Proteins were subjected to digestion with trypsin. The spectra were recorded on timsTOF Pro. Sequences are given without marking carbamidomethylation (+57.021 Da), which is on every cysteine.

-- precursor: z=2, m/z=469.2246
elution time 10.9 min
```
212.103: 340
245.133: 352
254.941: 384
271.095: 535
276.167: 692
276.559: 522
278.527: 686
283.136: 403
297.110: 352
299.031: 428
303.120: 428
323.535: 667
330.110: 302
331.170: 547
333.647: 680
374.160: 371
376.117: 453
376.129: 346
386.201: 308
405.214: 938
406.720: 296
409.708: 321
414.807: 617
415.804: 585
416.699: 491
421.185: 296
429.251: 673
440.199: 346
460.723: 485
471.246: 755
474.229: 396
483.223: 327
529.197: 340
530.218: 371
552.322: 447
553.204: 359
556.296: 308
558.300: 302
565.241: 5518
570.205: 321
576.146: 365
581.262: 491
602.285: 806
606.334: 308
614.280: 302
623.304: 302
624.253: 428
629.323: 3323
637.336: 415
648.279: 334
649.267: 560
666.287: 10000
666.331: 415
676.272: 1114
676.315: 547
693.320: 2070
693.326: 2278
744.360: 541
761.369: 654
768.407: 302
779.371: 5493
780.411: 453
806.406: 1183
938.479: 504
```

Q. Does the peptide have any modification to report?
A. No, there is none to report.

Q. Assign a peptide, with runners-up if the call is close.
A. SALTCETR
Estimated probability: 99%

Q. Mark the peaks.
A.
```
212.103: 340 unknown
245.133: 352 unknown
254.941: 384 unknown
271.095: 535 unknown
276.167: 692 y2
276.559: 522 unknown
278.527: 686 unknown
283.136: 403 unknown
297.110: 352 unknown
299.031: 428 unknown
303.120: 428 unknown
323.535: 667 unknown
330.110: 302 unknown
331.170: 547 unknown
333.647: 680 y5++
374.160: 371 unknown
376.117: 453 unknown
376.129: 346 unknown
386.201: 308 unknown
405.214: 938 y3
406.720: 296 unknown
409.708: 321 unknown
414.807: 617 unknown
415.804: 585 unknown
416.699: 491 y7-H2O++
421.185: 296 unknown
429.251: 673 unknown
440.199: 346 unknown
460.723: 485 unknown
471.246: 755 unknown
474.229: 396 unknown
483.223: 327 unknown
529.197: 340 unknown
530.218: 371 unknown
552.322: 447 unknown
553.204: 359 unknown
556.296: 308 unknown
558.300: 302 unknown
565.241: 5518 y4
570.205: 321 unknown
576.146: 365 unknown
581.262: 491 unknown
602.285: 806 unknown
606.334: 308 unknown
614.280: 302 unknown
623.304: 302 unknown
624.253: 428 unknown
629.323: 3323 unknown
637.336: 415 unknown
648.279: 334 y5-H2O
649.267: 560 y5-NH3
666.287: 10000 y5
666.331: 415 unknown
676.272: 1114 unknown
676.315: 547 unknown
693.320: 2070 unknown
693.326: 2278 unknown
744.360: 541 unknown
761.369: 654 y6-H2O
768.407: 302 unknown
779.371: 5493 y6
780.411: 453 unknown
806.406: 1183 unknown
938.479: 504 unknown
```

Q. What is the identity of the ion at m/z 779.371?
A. The annotation at m/z 779.371 is y6, which stands for the last 6 residues (LTCETR), charge 1+.

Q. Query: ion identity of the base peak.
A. At m/z 666.287 the ion is y5, which denotes the last 5 residues (TCETR), charge 1+.

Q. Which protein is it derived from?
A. DNA-directed RNA polymerase subunit beta' (rpoC, Q57CP9), residues 881 to 888.